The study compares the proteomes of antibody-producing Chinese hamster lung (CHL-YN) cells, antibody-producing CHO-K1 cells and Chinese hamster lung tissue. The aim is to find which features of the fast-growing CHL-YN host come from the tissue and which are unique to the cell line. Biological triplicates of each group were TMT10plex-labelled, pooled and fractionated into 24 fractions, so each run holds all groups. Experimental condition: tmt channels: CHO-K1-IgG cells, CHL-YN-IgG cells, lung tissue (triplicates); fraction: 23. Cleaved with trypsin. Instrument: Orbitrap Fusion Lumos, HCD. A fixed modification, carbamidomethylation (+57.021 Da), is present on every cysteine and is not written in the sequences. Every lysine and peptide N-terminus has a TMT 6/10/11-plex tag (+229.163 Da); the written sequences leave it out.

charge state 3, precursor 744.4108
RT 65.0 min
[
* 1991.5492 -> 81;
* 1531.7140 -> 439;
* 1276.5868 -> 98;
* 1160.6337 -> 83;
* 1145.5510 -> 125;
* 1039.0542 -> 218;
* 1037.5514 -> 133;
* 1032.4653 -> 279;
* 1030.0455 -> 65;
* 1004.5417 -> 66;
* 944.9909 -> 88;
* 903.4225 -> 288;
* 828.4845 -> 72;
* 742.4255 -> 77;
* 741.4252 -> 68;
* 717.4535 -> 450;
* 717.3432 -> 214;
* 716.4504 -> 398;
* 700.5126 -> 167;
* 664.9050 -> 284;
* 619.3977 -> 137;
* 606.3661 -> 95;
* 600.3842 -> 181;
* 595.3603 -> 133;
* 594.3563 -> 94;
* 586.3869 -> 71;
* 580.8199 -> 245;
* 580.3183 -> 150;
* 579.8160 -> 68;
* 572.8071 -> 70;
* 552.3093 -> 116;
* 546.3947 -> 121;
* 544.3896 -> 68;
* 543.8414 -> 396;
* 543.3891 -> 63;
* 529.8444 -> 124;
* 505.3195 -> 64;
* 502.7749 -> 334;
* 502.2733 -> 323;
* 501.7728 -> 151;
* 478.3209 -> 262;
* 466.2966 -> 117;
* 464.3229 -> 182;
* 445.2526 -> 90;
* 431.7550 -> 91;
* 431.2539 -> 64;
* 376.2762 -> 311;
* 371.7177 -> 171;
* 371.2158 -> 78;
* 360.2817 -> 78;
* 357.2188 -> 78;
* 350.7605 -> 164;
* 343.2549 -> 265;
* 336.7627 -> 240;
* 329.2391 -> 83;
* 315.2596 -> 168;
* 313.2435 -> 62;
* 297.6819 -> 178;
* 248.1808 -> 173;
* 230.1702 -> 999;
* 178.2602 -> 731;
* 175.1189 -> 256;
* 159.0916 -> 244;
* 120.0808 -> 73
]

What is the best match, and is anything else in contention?
LKPGTMIEWGNNWAR
Probability correct: 99%
Other possibilities: none in contention

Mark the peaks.
159.0916	immonium W
175.1189	y1
230.1702	intact tag
315.2596	a1
343.2549	b1
350.7605	b2^2
478.3209	b5^2
543.8414	b6^2
600.3842	b7^2
664.9050	b8^2
700.5126	b2
717.3432	y6
903.4225	y7
944.9909	y14^2
1032.4653	y8
1145.5510	y9
1276.5868	y10
1531.7140	y13
Apparently also in the isolation window: VHQFFNVGLIQPGSVK (3+), giving y1 376.2762, b2 466.2966, b3 594.3563, y4 619.3977, y5 716.4504, b4 741.4252